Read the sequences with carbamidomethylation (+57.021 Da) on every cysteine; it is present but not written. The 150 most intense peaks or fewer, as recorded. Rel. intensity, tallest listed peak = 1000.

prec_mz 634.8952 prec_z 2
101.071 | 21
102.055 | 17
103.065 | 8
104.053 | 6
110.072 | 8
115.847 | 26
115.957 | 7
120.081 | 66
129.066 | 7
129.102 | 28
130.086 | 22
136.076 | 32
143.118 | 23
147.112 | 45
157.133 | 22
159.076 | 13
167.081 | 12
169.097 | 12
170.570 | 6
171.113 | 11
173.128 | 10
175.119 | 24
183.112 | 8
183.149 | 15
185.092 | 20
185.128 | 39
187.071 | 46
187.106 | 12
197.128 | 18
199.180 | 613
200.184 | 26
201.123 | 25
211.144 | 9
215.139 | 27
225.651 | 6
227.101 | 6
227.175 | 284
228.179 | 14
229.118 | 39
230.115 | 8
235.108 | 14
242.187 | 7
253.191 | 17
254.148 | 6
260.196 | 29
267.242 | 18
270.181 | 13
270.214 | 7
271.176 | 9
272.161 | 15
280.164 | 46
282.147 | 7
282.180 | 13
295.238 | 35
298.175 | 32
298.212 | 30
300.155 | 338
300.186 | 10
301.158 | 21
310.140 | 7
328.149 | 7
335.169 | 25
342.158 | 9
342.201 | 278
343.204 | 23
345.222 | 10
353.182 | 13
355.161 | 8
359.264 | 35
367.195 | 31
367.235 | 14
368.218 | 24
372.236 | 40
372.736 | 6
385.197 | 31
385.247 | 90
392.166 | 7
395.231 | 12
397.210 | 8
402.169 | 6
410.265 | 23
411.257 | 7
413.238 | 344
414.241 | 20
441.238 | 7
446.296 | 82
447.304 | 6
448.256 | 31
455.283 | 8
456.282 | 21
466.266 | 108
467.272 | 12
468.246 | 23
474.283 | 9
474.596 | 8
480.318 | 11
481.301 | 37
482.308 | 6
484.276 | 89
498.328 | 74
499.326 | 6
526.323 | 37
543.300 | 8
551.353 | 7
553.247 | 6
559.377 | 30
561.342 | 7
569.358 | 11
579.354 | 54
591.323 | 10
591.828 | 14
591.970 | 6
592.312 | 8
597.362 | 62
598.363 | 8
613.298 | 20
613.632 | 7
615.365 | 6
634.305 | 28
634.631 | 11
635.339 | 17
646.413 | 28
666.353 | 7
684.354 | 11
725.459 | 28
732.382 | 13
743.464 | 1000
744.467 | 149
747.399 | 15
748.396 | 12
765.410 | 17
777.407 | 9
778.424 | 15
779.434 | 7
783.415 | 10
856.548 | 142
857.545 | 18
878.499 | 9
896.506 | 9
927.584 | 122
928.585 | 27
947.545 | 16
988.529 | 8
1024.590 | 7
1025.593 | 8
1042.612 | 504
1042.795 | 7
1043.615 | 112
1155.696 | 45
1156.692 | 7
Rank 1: LLDALPSISVIK - high, 99%
Molecular formula: C59H105N13O17
Monoisotopic mass: 1267.7751 Da
Precursor error: +0.6 ppm
Bond coverage: 11 of 11
Protein match: EF-hand domain-containing protein (AXG93_4461s1300, A0A176WRB5)
Stretches of unproven order: none
Peak assignments: 743.464 [y7], 199.180 [a2], 1042.612 [y10], 413.238 [b4], 300.155 [internal LDA], 227.175 [b2], 342.201 [b3], 744.467 [y7 M+1], 856.548 [y8], 927.584 [y9], 1043.615 [y10 M+1], 484.276 [internal PSISV], 446.296 [y4], 498.328 [a5], 597.362 [internal PSISVI], 187.071 [internal DA], 280.164 [internal LPS-H2O], 1155.696 [y11], 147.112 [y1], 372.236 [y7 2+], 229.118 [internal LD], 185.128 [internal AL], 526.323 [b5], 359.264 [y3], 298.175 [internal LPS], 559.377 [y5], 260.196 [y2], 646.413 [y6], 725.459 [y7-H2O], 129.102 [y1-H2O], 928.585 [y9 M+1], 200.184 [a2 M+1], 201.123 [internal SI], 343.204 [b3 M+1], 157.133 [internal AL-CO], 130.086 [y1-NH3], 301.158 [internal LDA M+1], 185.092 [internal PS], 414.241 [b4 M+1], 857.545 [y8 M+1], 183.149 [internal LP-CO], 228.179 [b2 M+1], 282.180 [internal ALP], 159.076 [internal DA-CO], 169.097 [internal SV-H2O], 395.231 [b4-H2O], 167.081 [internal PS-H2O], 187.106 [internal SV], 173.128 [internal SI-CO], 211.144 [internal LP], 397.210 [internal DALP], 598.363 [internal PSISVI M+1], 1025.593 [y10-NH3], 183.112 [internal SI-H2O], 411.257 [internal LPSI], 242.187 [y2-H2O], 1156.692 [y11 M+1], 372.736 [y7 2+ M+1]

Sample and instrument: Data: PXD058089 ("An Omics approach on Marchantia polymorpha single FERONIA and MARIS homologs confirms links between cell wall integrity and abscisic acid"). The biological material was derived from Marchantia polymorpha. Recorded for this sample: run type: fraction series; material: thallus with rhizoids; pooled conditions: Tak-1, Tak-2, Mpfer-1, Mpmri-1; extract: strong cation exchange fractionation; fraction: SCX fraction 7. Protease: trypsin. Mass spectrometer: Q Exactive Plus. Fragmentation method: HCD.